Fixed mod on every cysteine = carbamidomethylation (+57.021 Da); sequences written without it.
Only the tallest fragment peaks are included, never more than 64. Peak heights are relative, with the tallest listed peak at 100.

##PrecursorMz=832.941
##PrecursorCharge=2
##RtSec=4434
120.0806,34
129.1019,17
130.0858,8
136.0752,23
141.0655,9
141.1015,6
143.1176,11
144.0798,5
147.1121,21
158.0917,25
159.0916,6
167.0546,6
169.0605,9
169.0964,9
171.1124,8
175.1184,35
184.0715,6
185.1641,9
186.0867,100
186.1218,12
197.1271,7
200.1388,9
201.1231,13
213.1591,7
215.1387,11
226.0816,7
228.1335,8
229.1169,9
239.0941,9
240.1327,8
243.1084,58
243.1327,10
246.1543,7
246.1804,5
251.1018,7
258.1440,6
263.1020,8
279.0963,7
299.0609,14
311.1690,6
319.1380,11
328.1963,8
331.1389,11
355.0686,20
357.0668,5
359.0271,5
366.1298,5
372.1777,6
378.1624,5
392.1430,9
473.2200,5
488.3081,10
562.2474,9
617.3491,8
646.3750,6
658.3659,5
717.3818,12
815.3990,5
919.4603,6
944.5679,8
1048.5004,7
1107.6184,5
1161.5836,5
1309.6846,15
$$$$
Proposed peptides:
1. NAGISDYLTIEELVK, probability 99%
PTMs: none | Elemental formula: C74H121N17O26 | Residues the ladder does not order: N1-A2, S5-D6, L8-I10, E12-L13
Matched peaks:
y1-H2O 129.1019
y1-NH3 130.0858
Y immonium 136.0752
y1 147.1121
a2 158.0917
b2-NH3 169.0605
b2 186.0867
b3-NH3 226.0816
int GIS-H2O 240.1327
b3 243.1084
y2 246.1804
int GIS 258.1440
int SDY 366.1298
int IEE 372.1777
int TIEE 473.2200
y4 488.3081
y5 617.3491
y8 944.5679
y9 1107.6184
y11 1309.6846

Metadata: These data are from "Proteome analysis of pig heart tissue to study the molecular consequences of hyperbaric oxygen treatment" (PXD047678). Origin (species): Sus scrofa domesticus. Conditions of this sample: material: heart tissue (left ventricle); treatment: control (normobaric ventilation); extract: Triton X-100 insoluble pellet (myofilaments). Protease for the digest: trypsin. The instrument was Q Exactive, and the fragmentation method was HCD.